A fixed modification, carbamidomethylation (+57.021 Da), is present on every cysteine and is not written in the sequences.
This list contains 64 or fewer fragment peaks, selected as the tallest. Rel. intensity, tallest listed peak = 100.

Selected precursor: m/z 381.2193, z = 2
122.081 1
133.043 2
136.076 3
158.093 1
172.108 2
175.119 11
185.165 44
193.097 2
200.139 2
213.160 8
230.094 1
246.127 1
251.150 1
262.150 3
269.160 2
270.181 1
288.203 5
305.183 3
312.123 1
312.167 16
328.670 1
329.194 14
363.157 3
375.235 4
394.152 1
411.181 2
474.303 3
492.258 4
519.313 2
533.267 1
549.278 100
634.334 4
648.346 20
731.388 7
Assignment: LVGYPGR (prob. 0.99)
Mods: none
Molecular formula: C35H56N10O9
Bond coverage: 5 of 6
Species: Homo sapiens
Residues the ladder does not order: P5-G6
Ion assignments: 549.28: y5 | 185.17: a2 | 648.35: y6 | 312.17: y3-NH3 | 329.19: y3 | 175.12: y1 | 213.16: b2 | 492.26: y4 | 136.08: Y immonium | 270.18: b3 | 158.09: y1-NH3
Another precursor seems to contribute: CLHPCVISR/3 at m/z 381.19, with 262.15: y2 | 375.24: y3 | 411.18: b3 | 474.30: y4 | 634.33: y5 | 731.39: y6

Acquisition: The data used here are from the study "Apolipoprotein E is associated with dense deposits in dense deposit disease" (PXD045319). The sample comes from Homo sapiens. Sample conditions: material: laser-microdissected glomeruli (FFPE kidney biopsy). Peptides were generated by digestion with trypsin.